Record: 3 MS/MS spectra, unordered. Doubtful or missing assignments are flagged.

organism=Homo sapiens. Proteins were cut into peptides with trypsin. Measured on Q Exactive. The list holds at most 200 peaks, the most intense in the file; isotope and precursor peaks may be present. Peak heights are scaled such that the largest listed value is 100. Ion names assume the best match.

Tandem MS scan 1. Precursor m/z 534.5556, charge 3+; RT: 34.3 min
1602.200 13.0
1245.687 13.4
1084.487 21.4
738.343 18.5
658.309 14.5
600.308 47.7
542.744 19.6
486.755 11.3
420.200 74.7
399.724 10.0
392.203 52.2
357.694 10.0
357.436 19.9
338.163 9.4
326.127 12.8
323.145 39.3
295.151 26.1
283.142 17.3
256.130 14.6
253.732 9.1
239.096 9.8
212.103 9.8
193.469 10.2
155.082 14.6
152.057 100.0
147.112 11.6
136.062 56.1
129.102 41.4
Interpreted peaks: 600.31 y6, 155.08 b2 +PG, 212.10 b3 +G, 283.14 b4 +A, 420.20 b5 +H, 338.16 b8^2 +PGT, 1084.49 y11-98, 542.74 y11-98^2, 392.20 a5, 256.13 internal-PGT, 323.15 internal-GGAH
Likeliest peptide: PGGAHPGTC[Carbamidomethyl]S[Phospho]PSRPGS, probability 0.85
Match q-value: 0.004 | Residues the ladder does not order: P1-G2, P6-T8, C9-S10, P11-S16

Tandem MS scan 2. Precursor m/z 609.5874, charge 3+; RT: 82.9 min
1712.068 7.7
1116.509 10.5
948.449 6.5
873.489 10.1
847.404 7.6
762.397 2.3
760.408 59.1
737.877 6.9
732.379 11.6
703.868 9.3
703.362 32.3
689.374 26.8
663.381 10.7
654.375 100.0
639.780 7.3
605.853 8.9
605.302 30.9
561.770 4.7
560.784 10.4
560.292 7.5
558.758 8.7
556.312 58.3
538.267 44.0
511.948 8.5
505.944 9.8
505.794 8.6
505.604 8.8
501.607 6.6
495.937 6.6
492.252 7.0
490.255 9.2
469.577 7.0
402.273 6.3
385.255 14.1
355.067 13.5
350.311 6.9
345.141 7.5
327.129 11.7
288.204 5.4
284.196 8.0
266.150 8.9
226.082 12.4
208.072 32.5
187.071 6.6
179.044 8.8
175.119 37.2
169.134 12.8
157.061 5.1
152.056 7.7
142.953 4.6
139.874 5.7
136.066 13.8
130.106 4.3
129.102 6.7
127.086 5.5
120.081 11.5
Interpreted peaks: 175.12 y1 +R, 288.20 y2 +I, 385.26 y3 +P, 490.26 y8^2, 605.30 y10^2 +TE, 703.36 y12^2 +PV, 505.79 y9-98^2, 556.31 y10-98^2, 605.85 y11-98^2, 654.38 y12-98^2, 737.88 y13-98^2, 157.06 b2-98, 703.87 y12^2 M+1
Likeliest peptide: S[Phospho]SS[Phospho]PVTELASRS[Phospho]PIR, probability 0.40; SS[Phospho]S[Phospho]PVTELASRS[Phospho]PIR, probability 0.40; SS[Phospho]S[Phospho]PVTELAS[Phospho]RSPIR, probability 0.10; S[Phospho]SS[Phospho]PVTELAS[Phospho]RSPIR, probability 0.10

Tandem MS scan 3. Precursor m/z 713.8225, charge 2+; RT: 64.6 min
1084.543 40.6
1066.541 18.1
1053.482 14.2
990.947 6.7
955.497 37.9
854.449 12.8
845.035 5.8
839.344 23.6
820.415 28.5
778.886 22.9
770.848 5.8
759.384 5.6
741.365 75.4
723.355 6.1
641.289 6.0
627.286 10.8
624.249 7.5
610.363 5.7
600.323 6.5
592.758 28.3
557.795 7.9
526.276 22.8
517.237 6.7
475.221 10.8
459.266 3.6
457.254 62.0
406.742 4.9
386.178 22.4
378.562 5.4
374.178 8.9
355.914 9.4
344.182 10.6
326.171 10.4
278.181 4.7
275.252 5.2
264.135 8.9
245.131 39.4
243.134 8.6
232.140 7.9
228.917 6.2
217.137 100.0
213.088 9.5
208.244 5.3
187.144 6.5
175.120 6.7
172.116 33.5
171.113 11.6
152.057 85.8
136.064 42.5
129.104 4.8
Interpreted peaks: 175.12 y1 +R, 232.14 y2 +G, 457.25 y4 +PQ, 624.25 y5 +S[Phospho], 839.34 y7 +SQ, 1053.48 y9 +TL, 245.13 b2 +ML, 374.18 b3 +E, 475.22 b4 +T, 526.28 y5-98, 741.37 y7-98, 854.45 y8-98, 955.50 y9-98, 1084.54 y10-98, 217.14 a2, 243.13 internal-LE, 326.17 internal-LET-18, 344.18 internal-LET
Likeliest peptide: MLETLSQS[Phospho]PQGR, probability 0.99
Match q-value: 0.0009 | Specificity: one end was not made by the enzyme | Residues the ladder does not order: M1-L2, S6-Q7, P9-Q10